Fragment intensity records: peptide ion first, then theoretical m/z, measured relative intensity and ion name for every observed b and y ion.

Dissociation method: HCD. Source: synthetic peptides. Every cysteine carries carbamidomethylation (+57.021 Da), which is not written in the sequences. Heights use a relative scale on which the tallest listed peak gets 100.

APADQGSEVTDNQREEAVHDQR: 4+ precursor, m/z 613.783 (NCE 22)
169.097 = 49 = b2
240.134 = 33 = b3
278.135 = 28 = y4(2+)
303.178 = 79 = y2
355.161 = 22 = b4
363.188 = 14 = y6(2+)
418.204 = 9 = y3
427.709 = 12 = y7(2+)
461.224 = 32 = y11(3+)
483.220 = 19 = b5
533.249 = 19 = y13(3+)
540.241 = 13 = b6
555.263 = 18 = y4
566.271 = 33 = y14(3+)
570.281 = 13 = y9(2+)
609.286 = 64 = y15(3+)
638.296 = 21 = y16(3+)
657.303 = 52 = y17(3+)
699.990 = 27 = y18(3+)
717.318 = 74 = b20(3+)
738.332 = 44 = y19(3+)
748.845 = 23 = y12(2+)
762.011 = 100 = y20(3+)
794.362 = 22 = y21(3+)
799.369 = 52 = y13(2+)
799.856 = 28 = b15(2+)
848.904 = 26 = y14(2+)
864.377 = 14 = b16(2+)
899.896 = 13 = b17(2+)
985.452 = 18 = y17(2+)

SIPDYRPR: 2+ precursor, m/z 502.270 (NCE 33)
175.119 = 5 = y1
201.123 = 6 = b2
272.172 = 5 = y2
296.172 = 82 = y4(2+)
353.685 = 1 = y5(2+)
402.212 = 100 = y6(2+)
413.203 = 1 = b4
428.273 = 1 = y3
458.754 = 2 = y7(2+)
591.336 = 10 = y4
706.363 = 3 = y5
732.367 = 1 = b6
803.416 = 29 = y6
829.420 = 1 = b7

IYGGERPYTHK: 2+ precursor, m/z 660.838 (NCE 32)
147.113 = 34 = y1
277.155 = 20 = b2
284.172 = 33 = y2
334.176 = 3 = b3
385.219 = 4 = y3
401.222 = 3 = y6(2+)
522.765 = 19 = y9(2+)
587.786 = 23 = b10(2+)
604.296 = 70 = y10(2+)
645.336 = 12 = y5
676.341 = 16 = b6
801.437 = 9 = y6
930.479 = 3 = y7
936.457 = 12 = b8
987.501 = 7 = y8
1037.505 = 53 = b9
1044.522 = 100 = y9
1174.564 = 36 = b10
1207.585 = 46 = y10

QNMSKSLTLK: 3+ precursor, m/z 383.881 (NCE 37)
147.113 = 100 = y1
243.109 = 7 = b2
260.197 = 45 = y2
295.142 = 2 = b5(2+)
345.231 = 2 = y6(2+)
361.245 = 36 = y3
388.747 = 4 = y7(2+)
454.268 = 3 = y8(2+)
474.329 = 10 = y4
561.361 = 34 = y5
776.488 = 6 = y7

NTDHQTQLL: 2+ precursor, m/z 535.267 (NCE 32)
132.102 = 43 = y1
216.098 = 11 = b2
245.186 = 42 = y2
349.149 = 22 = b6(2+)
413.178 = 10 = b7(2+)
468.184 = 21 = b4
469.720 = 3 = b8(2+)
596.242 = 36 = b5
697.290 = 50 = b6
825.349 = 100 = b7
938.433 = 22 = b8

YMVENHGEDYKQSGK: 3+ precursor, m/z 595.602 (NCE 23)
147.113 = 1 = y1
274.164 = 1 = y5(2+)
291.166 = 1 = y3
295.111 = 19 = b2
355.695 = 11 = y6(2+)
394.180 = 3 = b3
413.209 = 1 = y7(2+)
416.176 = 1 = b7(2+)
419.225 = 1 = y4
480.698 = 1 = b8(2+)
506.241 = 2 = y9(2+)
523.222 = 1 = b4
538.211 = 1 = b9(2+)
547.320 = 1 = y5
574.770 = 2 = y10(2+)
631.792 = 8 = y11(2+)
696.313 = 20 = y12(2+)
710.383 = 1 = y6
745.847 = 100 = y13(2+)
774.324 = 1 = b6
811.367 = 20 = y14(2+)
819.846 = 1 = b14(2+)
825.410 = 1 = y7
960.388 = 1 = b8
1011.474 = 1 = y9
1075.415 = 4 = b9

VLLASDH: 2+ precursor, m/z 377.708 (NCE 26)
156.077 = 31 = y1
213.160 = 41 = b2
271.104 = 11 = y2
271.632 = 4 = y5(2+)
326.244 = 3 = b3
328.174 = 1 = y6(2+)
358.136 = 25 = y3
429.173 = 41 = y4
542.257 = 100 = y5
655.341 = 20 = y6